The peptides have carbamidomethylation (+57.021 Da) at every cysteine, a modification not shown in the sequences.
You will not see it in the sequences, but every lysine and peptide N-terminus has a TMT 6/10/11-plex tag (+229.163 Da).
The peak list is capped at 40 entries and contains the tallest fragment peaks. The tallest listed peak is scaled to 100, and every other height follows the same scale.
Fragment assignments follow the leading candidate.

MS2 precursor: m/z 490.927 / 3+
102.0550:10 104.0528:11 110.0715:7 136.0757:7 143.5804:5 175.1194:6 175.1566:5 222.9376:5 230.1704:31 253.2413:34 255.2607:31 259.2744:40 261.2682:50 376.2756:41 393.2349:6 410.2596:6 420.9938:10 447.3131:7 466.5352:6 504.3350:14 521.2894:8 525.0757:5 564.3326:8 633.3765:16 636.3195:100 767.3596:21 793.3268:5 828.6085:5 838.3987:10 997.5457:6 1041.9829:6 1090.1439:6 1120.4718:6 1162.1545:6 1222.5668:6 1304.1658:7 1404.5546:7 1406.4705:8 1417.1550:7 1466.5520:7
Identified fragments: 376.2756 y1 +K | 504.3350 y2 +Q | 633.3765 y3 +E | 393.2349 b1 +Y | 521.2894 b2 +Q | 636.3195 b3 +D | 767.3596 b4 +M | 838.3987 b5 +A | 102.0550 Imm-E | 104.0528 Imm-M | 136.0757 Imm-Y | 230.1704 whole tag
Peptide call: YQDMAEQK
Match confidence: 0.99
Also possible: nothing close
Modified residues: only the fixed ones | Molecular formula: C58[13C]8H105N13[15N]2O20S | Theoretical neutral mass: 1469.7590 Da | Source protein: Nuclear migration protein nudC (MGAL_10B074680, A0A8B6GXZ3) | Position in protein: 59-66 | Species: Mytilus galloprovincialis | Precursor neutral mass: 1469.759 Da

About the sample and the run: This sample is of Mytilus galloprovincialis origin. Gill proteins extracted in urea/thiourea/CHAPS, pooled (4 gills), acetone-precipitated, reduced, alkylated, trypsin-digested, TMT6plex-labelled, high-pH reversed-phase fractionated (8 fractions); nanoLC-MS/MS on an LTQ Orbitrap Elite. Recorded for this sample: run type: fraction series; material: gills; mixed conditions: control, solvent control (acetone) and TDCPP 10 µg/L at 7 and 28 days; extract: high pH reversed-phase peptide fraction; fraction: fraction 3. Enzyme: trypsin. Data acquired on LTQ Orbitrap Elite.